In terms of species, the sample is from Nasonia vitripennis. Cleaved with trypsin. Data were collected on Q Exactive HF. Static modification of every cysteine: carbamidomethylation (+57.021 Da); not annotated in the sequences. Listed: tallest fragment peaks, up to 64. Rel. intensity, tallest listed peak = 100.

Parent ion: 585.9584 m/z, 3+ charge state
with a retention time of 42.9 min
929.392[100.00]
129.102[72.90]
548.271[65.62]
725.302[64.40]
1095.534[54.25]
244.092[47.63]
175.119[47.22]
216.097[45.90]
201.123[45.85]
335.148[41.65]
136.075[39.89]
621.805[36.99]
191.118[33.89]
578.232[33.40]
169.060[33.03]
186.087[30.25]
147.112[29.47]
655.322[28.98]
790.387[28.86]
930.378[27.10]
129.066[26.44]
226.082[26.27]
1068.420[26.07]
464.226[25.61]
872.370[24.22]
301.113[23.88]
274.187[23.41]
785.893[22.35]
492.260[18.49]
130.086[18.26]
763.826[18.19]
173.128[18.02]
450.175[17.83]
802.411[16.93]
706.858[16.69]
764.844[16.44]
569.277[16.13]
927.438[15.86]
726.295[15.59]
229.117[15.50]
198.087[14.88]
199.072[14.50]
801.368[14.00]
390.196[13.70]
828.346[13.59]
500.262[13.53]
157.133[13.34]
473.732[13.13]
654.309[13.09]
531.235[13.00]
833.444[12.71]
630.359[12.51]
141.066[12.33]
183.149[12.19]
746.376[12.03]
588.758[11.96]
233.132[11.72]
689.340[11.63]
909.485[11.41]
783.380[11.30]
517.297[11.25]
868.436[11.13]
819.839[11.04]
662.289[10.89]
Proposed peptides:
- GQGTGLFPAHCVQEVR, probability 0.99
PTMs: only the fixed ones; Formula: C75H118N24O23S; Calculated mass: 1754.8522 Da; Precursor mass error: +0.6 ppm; Matched intensity: 31%; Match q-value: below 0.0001; Stretches of unproven order: G1-Q2, G3-T4, G5-L6, P8-A9, V12-E14
Fragment annotation: {"b2-NH3": 169.06, "y1": 175.12, "b2": 186.09, "int(GTG-H2O)": 198.09, "int(GTG)": 216.10, "b3-NH3": 226.08, "y2": 274.19, "y7²⁺": 464.23, "y9²⁺": 548.27, "y10²⁺": 621.81, "y5": 630.36, "y12²⁺": 706.86, "y14²⁺": 785.89, "y6": 790.39, "y7": 927.44, "y9": 1095.53}
Probably co-isolated: NEGFFQDCR, charge 2, m/z 586.74; its peaks: b2 244.09, b3 301.11, y2 335.15, y3 450.18, y4 578.23, y5 725.30, y6 872.37, y7 929.39